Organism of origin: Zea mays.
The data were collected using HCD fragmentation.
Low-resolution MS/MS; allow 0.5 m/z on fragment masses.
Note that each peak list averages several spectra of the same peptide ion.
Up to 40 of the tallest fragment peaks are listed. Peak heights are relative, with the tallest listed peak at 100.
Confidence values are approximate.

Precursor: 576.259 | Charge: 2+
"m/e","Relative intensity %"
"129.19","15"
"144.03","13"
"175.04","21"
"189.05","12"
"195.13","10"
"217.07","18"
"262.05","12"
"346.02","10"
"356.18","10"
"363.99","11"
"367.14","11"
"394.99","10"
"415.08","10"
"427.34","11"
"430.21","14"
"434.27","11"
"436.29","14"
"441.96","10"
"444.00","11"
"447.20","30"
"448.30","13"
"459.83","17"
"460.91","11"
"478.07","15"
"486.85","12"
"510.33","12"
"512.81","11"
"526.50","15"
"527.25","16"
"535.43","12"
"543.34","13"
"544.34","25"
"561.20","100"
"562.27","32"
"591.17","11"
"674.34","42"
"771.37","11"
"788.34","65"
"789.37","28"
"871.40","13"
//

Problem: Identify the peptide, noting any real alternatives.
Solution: DTM[+15.9949]NINSNAR
Confidence in the match: 0.99

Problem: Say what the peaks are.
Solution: 561.20 = y5+ | 788.34 = y7+ | 674.34 = y6+ | 562.27 = y5+ 13C | 447.20 = y4+ | 789.37 = y7+ 13C | 175.04 = y1+ | 217.07 = b2+ | 478.07 = b4+ | 448.30 = y4+ 13C | 189.05 = a2+ | 363.99 = b3+ | 771.37 = y7-NH3+ | 591.17 = b5+ | 346.02 = b3-H2O+

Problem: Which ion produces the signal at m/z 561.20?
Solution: Assignment for m/z 561.20: y5+, i.e. the last 5 residues (NSNAR), charge 1+.

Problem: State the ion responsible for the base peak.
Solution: The peak at m/z 561.20 comes from y5+, that is, the last 5 residues (NSNAR), charge 1+.

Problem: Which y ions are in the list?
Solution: y1, y4, y5, y6 and y7.

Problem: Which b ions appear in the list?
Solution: b2, b3, b4 and b5.